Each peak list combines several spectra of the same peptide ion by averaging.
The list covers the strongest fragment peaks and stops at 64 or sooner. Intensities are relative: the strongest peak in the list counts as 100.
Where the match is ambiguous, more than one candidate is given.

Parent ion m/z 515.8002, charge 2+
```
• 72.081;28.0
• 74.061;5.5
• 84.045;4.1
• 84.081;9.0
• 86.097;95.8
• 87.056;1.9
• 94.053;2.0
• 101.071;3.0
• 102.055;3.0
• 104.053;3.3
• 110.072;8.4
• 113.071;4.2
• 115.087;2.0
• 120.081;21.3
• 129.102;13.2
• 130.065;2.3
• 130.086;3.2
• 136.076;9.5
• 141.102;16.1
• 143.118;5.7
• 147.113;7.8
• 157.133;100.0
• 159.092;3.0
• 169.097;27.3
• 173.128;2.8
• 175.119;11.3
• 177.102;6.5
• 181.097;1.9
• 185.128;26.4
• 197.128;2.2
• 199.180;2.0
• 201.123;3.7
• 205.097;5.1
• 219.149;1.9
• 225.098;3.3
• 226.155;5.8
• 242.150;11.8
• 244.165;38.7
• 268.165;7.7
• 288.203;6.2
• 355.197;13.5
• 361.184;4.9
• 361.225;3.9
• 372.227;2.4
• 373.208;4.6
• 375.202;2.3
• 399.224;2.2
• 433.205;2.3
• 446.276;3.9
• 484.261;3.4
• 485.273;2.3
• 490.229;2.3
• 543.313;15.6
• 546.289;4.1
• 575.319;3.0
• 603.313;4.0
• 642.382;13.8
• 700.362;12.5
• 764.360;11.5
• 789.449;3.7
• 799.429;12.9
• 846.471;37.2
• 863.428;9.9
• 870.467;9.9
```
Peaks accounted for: y1 +K 147.113 | y2 +P 244.165 | y3 +E 373.208 | y5 +GI 543.313 | y6 +V 642.382 | y7 +F 789.449 | y8 +G 846.471 | b2 +AI 185.128 | b3 +G 242.150 | y1-H2O 129.102 | y1-NH3 130.086 | y2-H2O 226.155 | y3-H2O 355.197 | a2 157.133 | internal GF-CO 177.102 | internal GF 205.097 | internal GFVG 361.184 | internal VGIE 399.224 | immonium V 72.081 | immonium E-H2O 84.045 | immonium K-NH3 84.081 | immonium L/I 86.097 | immonium E 102.055 | immonium F 120.081
Call: AIGFVGIEPK, 0.99
PTMs: none
Molecular formula: C49H79N11O13
Matched intensity: 68%
Bond coverage: 7 of 9
Protein: Regulator of sigma-E protease RseP (rseP, P0AEH1)
Protein positions: 298-307
Species: Escherichia coli
Residues the ladder does not order: A1-I2, G6-I7

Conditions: Source organism: Escherichia coli. The peptide ions were fragmented by HCD.